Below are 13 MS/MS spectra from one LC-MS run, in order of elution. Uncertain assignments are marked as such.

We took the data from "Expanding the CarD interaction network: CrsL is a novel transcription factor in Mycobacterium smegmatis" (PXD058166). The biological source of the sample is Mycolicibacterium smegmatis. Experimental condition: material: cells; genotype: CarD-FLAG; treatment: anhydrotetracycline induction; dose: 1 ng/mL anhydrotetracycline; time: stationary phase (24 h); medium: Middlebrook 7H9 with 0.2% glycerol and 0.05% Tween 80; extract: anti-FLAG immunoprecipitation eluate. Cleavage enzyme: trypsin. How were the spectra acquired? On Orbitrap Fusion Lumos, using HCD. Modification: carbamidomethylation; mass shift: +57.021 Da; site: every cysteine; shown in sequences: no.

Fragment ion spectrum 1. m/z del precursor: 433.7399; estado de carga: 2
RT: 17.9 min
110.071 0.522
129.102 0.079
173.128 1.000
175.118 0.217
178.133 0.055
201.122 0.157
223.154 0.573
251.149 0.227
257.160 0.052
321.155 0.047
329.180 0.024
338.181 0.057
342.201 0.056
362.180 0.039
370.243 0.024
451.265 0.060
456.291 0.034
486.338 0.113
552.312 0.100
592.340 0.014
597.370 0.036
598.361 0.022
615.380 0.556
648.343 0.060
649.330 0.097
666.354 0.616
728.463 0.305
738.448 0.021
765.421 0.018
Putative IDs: {"TVNTLYR": "99%"}
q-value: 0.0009
Protein match: Glucose-methanol-choline oxidoreductase:FAD dependentoxidoreductase:GMC oxidoreductase (MSMEI_3295, I7FM11)
Location: 329-335
Precursor neutral mass: 865.465 Da
Fragment annotation:
m/z 173.128: a2
m/z 175.118: y1
m/z 201.122: b2
m/z 321.155: y2-17
m/z 329.180: int(NTL)
m/z 338.181: y2
m/z 451.265: y3
m/z 552.312: y4
m/z 648.343: y5-18
m/z 649.330: y5-17
m/z 666.354: y5
m/z 765.421: y6
Further peaks fit a co-eluting peptide: HIEVIVR (2+, m/z 433.27): b2 251.149, y4 486.338, b5 592.340, y5 615.380, y6 728.463

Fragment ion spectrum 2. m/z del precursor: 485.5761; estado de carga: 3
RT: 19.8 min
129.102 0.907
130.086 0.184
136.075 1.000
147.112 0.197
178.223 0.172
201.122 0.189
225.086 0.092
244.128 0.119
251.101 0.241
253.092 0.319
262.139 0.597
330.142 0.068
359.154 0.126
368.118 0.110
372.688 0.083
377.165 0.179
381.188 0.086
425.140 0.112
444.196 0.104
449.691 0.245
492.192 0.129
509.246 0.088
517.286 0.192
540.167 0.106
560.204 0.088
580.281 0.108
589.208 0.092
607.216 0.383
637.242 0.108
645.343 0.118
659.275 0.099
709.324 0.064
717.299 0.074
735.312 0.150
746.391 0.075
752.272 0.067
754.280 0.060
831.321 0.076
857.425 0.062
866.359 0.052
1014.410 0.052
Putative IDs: {"HTGAAAAETGAGWVR": "90%"}
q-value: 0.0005
Precursor neutral mass: 1453.706 Da
Fragment annotation:
m/z 509.246: b6
m/z 517.286: y4
m/z 580.281: b7
m/z 645.343: y6
m/z 709.324: b8
m/z 746.391: y7
m/z 857.425: y8-18

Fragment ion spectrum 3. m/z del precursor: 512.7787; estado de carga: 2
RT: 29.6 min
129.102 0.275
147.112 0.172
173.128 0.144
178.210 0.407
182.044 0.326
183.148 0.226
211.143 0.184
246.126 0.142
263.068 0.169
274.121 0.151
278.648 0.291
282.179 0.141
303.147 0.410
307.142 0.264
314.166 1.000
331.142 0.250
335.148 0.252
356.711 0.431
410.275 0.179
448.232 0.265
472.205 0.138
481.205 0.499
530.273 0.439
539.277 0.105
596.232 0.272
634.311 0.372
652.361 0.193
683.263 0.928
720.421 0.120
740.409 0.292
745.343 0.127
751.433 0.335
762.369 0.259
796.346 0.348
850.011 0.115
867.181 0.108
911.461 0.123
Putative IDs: {"ICVLTQYK": "90%"}
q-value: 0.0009
Protein match: Glucose-1-phosphate adenylyltransferase (glgC, A0R2E1)
Location: 56-63
Precursor neutral mass: 1023.543 Da
Fragment annotation:
m/z 129.102: y1-18
m/z 147.112: y1
m/z 246.126: a2
m/z 274.121: b2
m/z 539.277: y4
m/z 652.361: y5
m/z 751.433: y6
m/z 911.461: y7

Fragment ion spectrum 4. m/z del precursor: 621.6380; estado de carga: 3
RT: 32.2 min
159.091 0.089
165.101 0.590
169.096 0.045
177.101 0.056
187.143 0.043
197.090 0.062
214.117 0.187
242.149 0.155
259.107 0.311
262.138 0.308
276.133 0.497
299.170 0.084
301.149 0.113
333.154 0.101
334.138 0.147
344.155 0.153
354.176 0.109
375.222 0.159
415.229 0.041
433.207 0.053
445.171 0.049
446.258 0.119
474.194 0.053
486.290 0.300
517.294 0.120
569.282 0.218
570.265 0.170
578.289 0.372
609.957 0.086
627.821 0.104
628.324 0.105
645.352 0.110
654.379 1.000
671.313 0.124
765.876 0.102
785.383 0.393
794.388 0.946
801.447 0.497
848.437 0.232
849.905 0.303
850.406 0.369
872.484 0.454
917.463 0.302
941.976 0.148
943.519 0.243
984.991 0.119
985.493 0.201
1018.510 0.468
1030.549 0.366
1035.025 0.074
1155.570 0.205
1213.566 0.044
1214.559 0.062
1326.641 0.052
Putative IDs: {"FQGFEVHTASNGAAALDK": "99%"}
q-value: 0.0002
Protein match: DNA-binding response regulator PhoP (phoP, A0R4L1)
Location: 34-51
Precursor neutral mass: 1861.892 Da
Fragment annotation:
m/z 214.117: int(AAA)
m/z 259.107: b2-17
m/z 262.138: y2
m/z 276.133: b2
m/z 333.154: b3
m/z 334.138: int(GFE)
m/z 375.222: y3
m/z 433.207: int(GFEV)
m/z 446.258: y4
m/z 517.294: y5
m/z 569.282: y12-18^2
m/z 578.289: y12^2
m/z 627.821: y13^2
m/z 628.324: y7-17
m/z 645.352: y7
m/z 765.876: y15^2
m/z 785.383: y16-18^2
m/z 794.388: y16^2
m/z 917.463: y10
m/z 1018.510: y11
m/z 1155.570: y12

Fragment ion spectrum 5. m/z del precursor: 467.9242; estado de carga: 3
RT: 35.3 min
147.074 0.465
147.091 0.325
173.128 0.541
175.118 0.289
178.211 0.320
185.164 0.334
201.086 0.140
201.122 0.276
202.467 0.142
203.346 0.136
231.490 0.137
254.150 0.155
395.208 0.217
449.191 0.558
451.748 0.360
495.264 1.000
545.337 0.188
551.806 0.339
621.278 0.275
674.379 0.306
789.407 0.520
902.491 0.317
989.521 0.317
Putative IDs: {"EAVISLDEIKER": "99%"}
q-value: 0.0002
Protein match: Indole-3-glycerol phosphate synthase (trpC, A0QX95)
Location: 22-33
Precursor neutral mass: 1400.751 Da
Fragment annotation:
m/z 173.128: int(IS-28)
m/z 175.118: y1
m/z 201.086: b2
m/z 201.122: int(IS)
m/z 395.208: y6^2
m/z 451.748: y7^2
m/z 495.264: y8^2
m/z 545.337: y4
m/z 551.806: y9^2
m/z 674.379: y5
m/z 789.407: y6
m/z 902.491: y7
m/z 989.521: y8

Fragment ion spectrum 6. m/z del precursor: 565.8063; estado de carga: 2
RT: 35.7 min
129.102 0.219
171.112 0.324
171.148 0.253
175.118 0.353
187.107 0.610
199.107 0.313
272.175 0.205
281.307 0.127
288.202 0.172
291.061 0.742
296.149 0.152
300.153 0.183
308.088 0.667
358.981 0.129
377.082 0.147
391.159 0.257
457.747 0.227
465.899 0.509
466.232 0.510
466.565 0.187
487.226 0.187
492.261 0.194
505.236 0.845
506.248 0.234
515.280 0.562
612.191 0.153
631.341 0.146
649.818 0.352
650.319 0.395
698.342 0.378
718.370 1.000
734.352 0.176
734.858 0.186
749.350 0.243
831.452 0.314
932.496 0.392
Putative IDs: {"TPTLSVELDR": "99%"}
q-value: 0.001
Protein match: GntR-family transcriptional regulator (MSMEI_4541, I7FHZ3)
Location: 2-11
Precursor neutral mass: 1129.598 Da
Fragment annotation:
m/z 171.112: a2
m/z 175.118: y1
m/z 199.107: b2
m/z 300.153: b3
m/z 457.747: y8-18^2
m/z 515.280: y9^2
m/z 631.341: y5
m/z 718.370: y6
m/z 831.452: y7
m/z 932.496: y8

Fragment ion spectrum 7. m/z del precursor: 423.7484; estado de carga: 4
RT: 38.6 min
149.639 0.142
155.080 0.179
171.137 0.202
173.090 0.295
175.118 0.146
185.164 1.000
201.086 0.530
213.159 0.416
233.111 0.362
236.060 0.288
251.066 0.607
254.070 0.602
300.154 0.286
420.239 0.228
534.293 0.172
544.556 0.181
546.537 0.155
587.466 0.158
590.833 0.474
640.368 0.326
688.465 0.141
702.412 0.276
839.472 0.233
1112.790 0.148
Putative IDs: {"AEVLVLVEHADGALKK": "90%"}
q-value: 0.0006
Protein match: Electron transfer flavoprotein alpha-subunit (etfA, I7FZT6)
Location: 2-17
Precursor neutral mass: 1690.964 Da
Fragment annotation:
m/z 173.090: a2
m/z 201.086: b2
m/z 300.154: b3
m/z 420.239: y8^2
m/z 534.293: y10^2
m/z 590.833: y11^2
m/z 640.368: y12^2
m/z 702.412: y7
m/z 839.472: y8

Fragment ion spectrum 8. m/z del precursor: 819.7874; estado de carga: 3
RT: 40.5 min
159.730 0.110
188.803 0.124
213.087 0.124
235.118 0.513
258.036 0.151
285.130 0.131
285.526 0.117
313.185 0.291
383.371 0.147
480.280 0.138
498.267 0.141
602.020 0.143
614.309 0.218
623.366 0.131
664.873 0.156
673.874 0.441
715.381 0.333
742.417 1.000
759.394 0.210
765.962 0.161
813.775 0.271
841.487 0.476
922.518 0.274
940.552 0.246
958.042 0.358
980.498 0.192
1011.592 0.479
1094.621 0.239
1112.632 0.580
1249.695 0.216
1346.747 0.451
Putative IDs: {"(ac)-STPSKAPTVSIPHTAVVPAAGLGTR": "90%"}
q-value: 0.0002
Protein match: UTP--glucose-1-phosphate uridylyltransferase (galU, I7G7R7)
Location: 2-26
Precursor neutral mass: 2456.340 Da
Fragment annotation:
m/z 213.087: b2-18
m/z 235.118: int(PH)
m/z 313.185: int(PSK)
m/z 614.309: b6
m/z 664.873: y14-18^2
m/z 673.874: y14^2
m/z 742.417: y8
m/z 759.394: b15^2
m/z 813.775: precursor-18^3
m/z 841.487: y9
m/z 922.518: y19^2
m/z 940.552: y10
m/z 958.042: y20^2
m/z 980.498: b10-18
m/z 1011.592: y11
m/z 1094.621: y12-18
m/z 1112.632: y12
m/z 1249.695: y13
m/z 1346.747: y14

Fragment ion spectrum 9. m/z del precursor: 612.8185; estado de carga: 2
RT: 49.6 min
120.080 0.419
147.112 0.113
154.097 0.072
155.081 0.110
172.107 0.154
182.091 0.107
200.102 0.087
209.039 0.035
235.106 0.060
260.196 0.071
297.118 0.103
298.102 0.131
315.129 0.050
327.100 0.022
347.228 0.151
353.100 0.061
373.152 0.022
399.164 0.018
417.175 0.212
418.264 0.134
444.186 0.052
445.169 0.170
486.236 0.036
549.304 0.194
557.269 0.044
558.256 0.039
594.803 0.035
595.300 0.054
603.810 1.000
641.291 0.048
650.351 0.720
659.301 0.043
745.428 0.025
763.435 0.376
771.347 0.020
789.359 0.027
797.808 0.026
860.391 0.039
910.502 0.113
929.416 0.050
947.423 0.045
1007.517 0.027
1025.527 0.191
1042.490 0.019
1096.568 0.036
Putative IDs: {"QADFLTMASLK": "99%"}
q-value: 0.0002
Protein match: Hexapeptide transferase family protein (MSMEI_1024, I7FB24)
Location: 23-33
Precursor neutral mass: 1223.622 Da
Fragment annotation:
m/z 120.080: Imm-F
m/z 147.112: y1
m/z 172.107: a2
m/z 182.091: b2-18
m/z 200.102: b2
m/z 260.196: y2
m/z 297.118: b3-18
m/z 298.102: b3-17
m/z 315.129: b3
m/z 347.228: y3
m/z 418.264: y4
m/z 444.186: b4-18
m/z 445.169: b4-17
m/z 549.304: y5
m/z 557.269: b5-18
m/z 558.256: b5-17
m/z 603.810: precursor-18^2
m/z 650.351: y6
m/z 659.301: b6-17
m/z 745.428: y7-18
m/z 763.435: y7
m/z 789.359: b7-18
m/z 860.391: b8-18
m/z 910.502: y8
m/z 947.423: b9-18
m/z 1007.517: y9-18
m/z 1025.527: y9
m/z 1096.568: y10

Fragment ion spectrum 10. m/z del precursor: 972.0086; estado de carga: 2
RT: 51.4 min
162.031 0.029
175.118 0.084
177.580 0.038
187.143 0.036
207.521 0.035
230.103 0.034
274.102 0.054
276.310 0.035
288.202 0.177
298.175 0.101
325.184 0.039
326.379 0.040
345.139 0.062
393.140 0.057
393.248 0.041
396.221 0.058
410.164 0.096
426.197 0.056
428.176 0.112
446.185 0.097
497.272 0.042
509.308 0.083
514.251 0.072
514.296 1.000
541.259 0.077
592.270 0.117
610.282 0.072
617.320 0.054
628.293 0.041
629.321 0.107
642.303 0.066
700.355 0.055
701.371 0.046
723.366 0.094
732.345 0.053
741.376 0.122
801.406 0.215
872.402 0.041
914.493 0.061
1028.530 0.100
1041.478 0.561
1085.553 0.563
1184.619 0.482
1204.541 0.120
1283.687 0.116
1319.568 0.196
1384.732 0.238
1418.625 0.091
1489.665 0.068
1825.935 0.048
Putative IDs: {"AGDTTITVVGNLTADPELR": "99%"}
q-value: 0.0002
Protein match: Single-stranded DNA-binding protein (ssb, Q9AFI5)
Location: 2-20
Precursor neutral mass: 1942.003 Da
Fragment annotation:
m/z 175.118: y1
m/z 274.102: int(GDT)
m/z 288.202: y2
m/z 345.139: b4
m/z 428.176: b5-18
m/z 446.185: b5
m/z 497.272: y4-17
m/z 514.296: y4
m/z 541.259: b6-18
m/z 629.321: y5
m/z 642.303: b7-18
m/z 700.355: y6
m/z 741.376: b8-18
m/z 801.406: y7
m/z 914.493: y8
m/z 1028.530: y9
m/z 1085.553: y10
m/z 1184.619: y11
m/z 1283.687: y12
m/z 1384.732: y13
Further peaks fit a co-eluting peptide: GLTLAAVDYPPDDELEAR (2+, m/z 972.98): y5 617.320, y6 732.345, y9 1041.478, y10 1204.541, y11 1319.568, y13 1489.665

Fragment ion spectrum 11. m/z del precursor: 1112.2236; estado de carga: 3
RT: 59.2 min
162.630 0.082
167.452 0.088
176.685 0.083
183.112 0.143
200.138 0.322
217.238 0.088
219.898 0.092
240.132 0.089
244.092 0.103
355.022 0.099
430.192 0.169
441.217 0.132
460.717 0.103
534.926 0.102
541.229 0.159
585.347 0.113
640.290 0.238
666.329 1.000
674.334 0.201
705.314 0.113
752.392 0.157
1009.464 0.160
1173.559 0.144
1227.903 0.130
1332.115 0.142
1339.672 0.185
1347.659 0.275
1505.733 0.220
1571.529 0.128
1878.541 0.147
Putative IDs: {"QVSDQVLFTDGGVILEQGTPAAVIDDPQHER": "60%", "other": "40%"}
Precursor neutral mass: 3333.649 Da
Fragment annotation:
m/z 200.138: a2
m/z 240.132: int(PAA)
m/z 244.092: int(DQ)
m/z 430.192: b4
m/z 441.217: y3
m/z 541.229: b5-17
m/z 640.290: b6-17
m/z 666.329: y5
m/z 674.334: y12^2
m/z 752.392: b7-18
m/z 1009.464: y8
m/z 1339.672: y25^2
m/z 1347.659: y12
m/z 1505.733: y14

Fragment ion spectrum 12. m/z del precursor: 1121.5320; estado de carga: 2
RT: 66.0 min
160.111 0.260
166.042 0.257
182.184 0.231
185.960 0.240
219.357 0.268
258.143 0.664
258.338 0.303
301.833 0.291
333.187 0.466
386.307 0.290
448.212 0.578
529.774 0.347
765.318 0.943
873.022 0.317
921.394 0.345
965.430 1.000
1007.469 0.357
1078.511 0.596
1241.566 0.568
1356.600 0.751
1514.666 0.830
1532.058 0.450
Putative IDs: {"TGVIEEVSADYITVMADDGTR": "90%"}
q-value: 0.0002
Protein match: DNA-directed RNA polymerase subunit beta (rpoB, P60281)
Location: 638-658
Precursor neutral mass: 2241.049 Da
Fragment annotation:
m/z 258.143: b3
m/z 333.187: y3
m/z 448.212: y4
m/z 765.318: y7
m/z 965.430: y9
m/z 1078.511: y10
m/z 1241.566: y11
m/z 1356.600: y12
m/z 1514.666: y14

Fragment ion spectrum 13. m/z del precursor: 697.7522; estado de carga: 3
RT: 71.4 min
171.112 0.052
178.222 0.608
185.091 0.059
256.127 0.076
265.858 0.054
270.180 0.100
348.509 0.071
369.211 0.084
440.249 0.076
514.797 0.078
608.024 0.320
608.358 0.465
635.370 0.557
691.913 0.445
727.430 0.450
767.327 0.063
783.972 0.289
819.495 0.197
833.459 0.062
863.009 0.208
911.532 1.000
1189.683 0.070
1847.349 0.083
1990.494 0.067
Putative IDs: {"IGVPSALALGALGGALAAVASRR": "90%"}
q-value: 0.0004
Precursor neutral mass: 2090.235 Da
Fragment annotation:
m/z 171.112: b2
m/z 185.091: int(PS)
m/z 256.127: int(PSA)
m/z 270.180: b3
m/z 369.211: int(PSAL)
m/z 440.249: int(PSALA)
m/z 514.797: y11^2
m/z 608.024: y20^3
m/z 608.358: y20^3 iso1
m/z 635.370: y14^2
m/z 691.913: y15^2
m/z 727.430: y16^2
m/z 783.972: y17^2
m/z 819.495: y18^2
m/z 863.009: y19^2
m/z 911.532: y20^2